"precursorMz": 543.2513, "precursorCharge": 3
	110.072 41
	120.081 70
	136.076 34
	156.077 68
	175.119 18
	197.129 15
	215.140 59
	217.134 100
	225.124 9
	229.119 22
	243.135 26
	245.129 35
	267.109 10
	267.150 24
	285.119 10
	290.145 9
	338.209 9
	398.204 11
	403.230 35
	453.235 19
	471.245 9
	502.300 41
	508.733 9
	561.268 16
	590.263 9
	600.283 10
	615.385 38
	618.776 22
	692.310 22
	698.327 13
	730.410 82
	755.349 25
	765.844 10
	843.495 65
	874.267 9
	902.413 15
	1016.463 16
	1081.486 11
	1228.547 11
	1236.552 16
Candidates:
#1 PFFGYNFGHYLEH 0.99
Modifications: none
Theoretical neutral mass: 1626.7256 Da
Intensity explained: 60%
Backbone bonds with an ion: 12 of 12
Organism: Homo sapiens
Residues whose order the peaks leave open: none
Explained peaks: 156.077 = y1, 285.119 = y2, 398.204 = y3, 561.268 = y4, 698.327 = y5, 755.349 = y6, 902.413 = y7, 1016.463 = y8, 508.733 = y8(2+), 590.263 = y9(2+), 1236.552 = y10, 618.776 = y10(2+), 692.310 = y11(2+), 765.844 = y12(2+), 245.129 = b2, 267.109 = y2-18, 217.134 = a2, 215.140 = internal LE-28, 225.124 = internal LE-18, 243.135 = internal LE, 110.072 = imm(H), 120.081 = imm(F), 136.076 = imm(Y)

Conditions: organism=Homo sapiens. Fragmentation technique: HCD.